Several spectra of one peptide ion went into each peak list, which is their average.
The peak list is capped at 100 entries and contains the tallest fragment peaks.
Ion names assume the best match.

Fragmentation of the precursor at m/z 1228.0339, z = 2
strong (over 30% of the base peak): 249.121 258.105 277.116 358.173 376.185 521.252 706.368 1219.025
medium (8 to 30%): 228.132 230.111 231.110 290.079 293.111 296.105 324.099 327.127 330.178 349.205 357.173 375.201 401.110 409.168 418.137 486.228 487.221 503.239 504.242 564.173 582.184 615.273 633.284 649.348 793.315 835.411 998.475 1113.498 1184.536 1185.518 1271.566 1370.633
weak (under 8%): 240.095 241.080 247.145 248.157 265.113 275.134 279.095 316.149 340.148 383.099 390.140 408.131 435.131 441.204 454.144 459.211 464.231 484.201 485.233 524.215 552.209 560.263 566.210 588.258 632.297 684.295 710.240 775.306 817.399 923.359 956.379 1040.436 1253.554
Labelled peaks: 248.16 -> y2, 349.21 -> y3, 464.23 -> y4, 521.25 -> y5, 649.35 -> y6, 706.37 -> y7, 835.41 -> y8, 998.48 -> y9, 1113.50 -> y10, 1184.54 -> y11, 1370.63 -> y13, 1040.44 -> y18^2, 277.12 -> b2, 376.19 -> b3, 504.24 -> b4, 633.28 -> b5, 793.32 -> b6, 956.38 -> b7, 503.24 -> y5-H2O, 817.40 -> y8-H2O, 358.17 -> b3-H2O, 486.23 -> b4-H2O, 487.22 -> b4-NH3, 615.27 -> b5-H2O, 775.31 -> b6-H2O, 249.12 -> a2, 1219.03 -> parent-H2O^2, 228.13 -> internal VQ, 230.11 -> internal QE-CO, 240.10 -> internal QE-H2O, 247.15 -> internal FV, 258.11 -> internal QE, 265.11 -> internal YE-CO, 279.10 -> internal DY, 290.08 -> internal EC[+57.0215], 293.11 -> internal YE, 296.11 -> internal C[+57.0215]Y-CO, 316.15 -> internal EVS, 324.10 -> internal C[+57.0215]Y, 357.17 -> internal VQE, 375.20 -> internal FVQ, 408.13 -> internal DYE, 418.14 -> internal QEC[+57.0215], 552.21 -> internal C[+57.0215]YEV, 582.18 -> internal EC[+57.0215]YE
Assignment: EFVQEC[+57.0215]YEVSADYEGKGDTTK (confidence 0.99)
PTMs: carbamidomethylation on C6 | Formula: C105H155N25O41S | Share of listed intensity explained: 79% | Source protein: Phosphoenolpyruvate carboxylase 1 (PEP1, P04711) | Position in protein: 59-79

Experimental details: The sample under study is from Zea mays. Spectra were acquired by CID fragmentation.